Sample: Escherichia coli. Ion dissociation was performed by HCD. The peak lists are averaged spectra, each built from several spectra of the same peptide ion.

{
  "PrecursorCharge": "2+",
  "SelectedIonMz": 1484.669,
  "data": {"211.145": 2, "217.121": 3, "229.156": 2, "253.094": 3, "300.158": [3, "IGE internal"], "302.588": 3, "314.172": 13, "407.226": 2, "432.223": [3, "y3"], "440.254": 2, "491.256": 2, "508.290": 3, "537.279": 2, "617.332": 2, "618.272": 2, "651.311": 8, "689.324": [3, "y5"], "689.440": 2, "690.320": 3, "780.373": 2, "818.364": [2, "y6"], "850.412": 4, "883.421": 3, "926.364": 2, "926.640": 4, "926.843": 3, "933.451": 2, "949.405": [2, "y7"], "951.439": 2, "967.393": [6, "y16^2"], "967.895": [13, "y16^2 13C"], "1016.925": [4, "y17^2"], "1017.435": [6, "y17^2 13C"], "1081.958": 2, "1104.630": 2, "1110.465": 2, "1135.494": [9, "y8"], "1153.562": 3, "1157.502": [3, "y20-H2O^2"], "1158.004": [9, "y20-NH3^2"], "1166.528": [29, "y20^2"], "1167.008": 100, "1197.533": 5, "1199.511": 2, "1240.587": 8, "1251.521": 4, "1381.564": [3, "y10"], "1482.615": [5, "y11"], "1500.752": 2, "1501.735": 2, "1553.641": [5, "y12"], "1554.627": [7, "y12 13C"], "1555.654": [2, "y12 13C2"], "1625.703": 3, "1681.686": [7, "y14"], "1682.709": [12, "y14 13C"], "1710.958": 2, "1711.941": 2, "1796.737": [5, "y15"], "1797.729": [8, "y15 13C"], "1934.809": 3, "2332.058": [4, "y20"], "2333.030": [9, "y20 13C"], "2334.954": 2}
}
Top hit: TGVNHKIGEVHDGAATMDWMEQEQER
Est. probability: 99%
Modifications: none; Elemental formula: C123H190N38O44S2; Backbone bonds with an ion: 13 of 25; Species: Escherichia coli; Stretches of unproven order: T1-K6, I7-E9, G13-A14, M17-D18, Q22-E23, Q24-R26